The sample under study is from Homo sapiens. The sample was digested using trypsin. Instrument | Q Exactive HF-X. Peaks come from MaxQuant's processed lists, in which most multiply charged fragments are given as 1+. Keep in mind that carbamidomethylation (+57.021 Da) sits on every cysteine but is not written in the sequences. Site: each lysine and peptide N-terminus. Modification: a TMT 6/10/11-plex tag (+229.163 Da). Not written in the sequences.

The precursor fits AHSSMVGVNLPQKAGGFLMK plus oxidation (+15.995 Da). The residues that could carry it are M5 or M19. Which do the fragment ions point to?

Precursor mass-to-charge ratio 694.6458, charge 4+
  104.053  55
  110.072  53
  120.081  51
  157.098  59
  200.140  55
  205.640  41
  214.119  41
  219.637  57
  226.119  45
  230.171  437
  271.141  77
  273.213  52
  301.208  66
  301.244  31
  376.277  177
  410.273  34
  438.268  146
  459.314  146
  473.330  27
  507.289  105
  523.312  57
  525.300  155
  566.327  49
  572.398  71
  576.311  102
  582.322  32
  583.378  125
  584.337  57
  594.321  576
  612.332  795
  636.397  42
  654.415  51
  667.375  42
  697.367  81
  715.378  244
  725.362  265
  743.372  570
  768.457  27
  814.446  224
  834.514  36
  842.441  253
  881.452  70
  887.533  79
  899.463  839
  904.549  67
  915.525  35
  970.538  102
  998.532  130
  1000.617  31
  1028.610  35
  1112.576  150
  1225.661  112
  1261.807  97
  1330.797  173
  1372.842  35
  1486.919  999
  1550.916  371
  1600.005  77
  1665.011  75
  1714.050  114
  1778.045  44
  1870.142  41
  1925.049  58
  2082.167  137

Modification site M19, peptide AHSSMVGVNLPQKAGGFLM[+15.9949]K. It is M19, and not M5, that fits b5 at 743.372, b7 at 899.463 and y10 at 1550.916.

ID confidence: 99%
Fragment ions:
104.053 → Imm-M
110.072 → Imm-H
120.081 → Imm-F
157.098 → int. VG
214.119 → int. VN
219.637 → b2++
226.119 → int. PQ
230.171 → tag ion
271.141 → int. GVN
273.213 → a1
301.208 → b1
376.277 → y1
410.273 → a2
438.268 → b2
459.314 → y2-CH4SO
507.289 → b3-H2O
523.312 → y2
525.300 → b3
572.398 → y3-CH4SO
583.378 → int. PQK
584.337 → a4
594.321 → b4-H2O
612.332 → b4
636.397 → y3
654.415 → int. PQKA
715.378 → a5
725.362 → b5-H2O
743.372 → b5
768.457 → int. PQKAGG
814.446 → a6
842.441 → b6
881.452 → b7-H2O
899.463 → b7
904.549 → y7-CH4SO
970.538 → a8
998.532 → b8
1112.576 → b9
1225.661 → b10
1261.807 → y8-CH4SO
1486.919 → y10-CH4SO
1550.916 → y10
1600.005 → y11-CH4SO
1714.050 → y12-CH4SO
1778.045 → y12
1870.142 → y14-CH4SO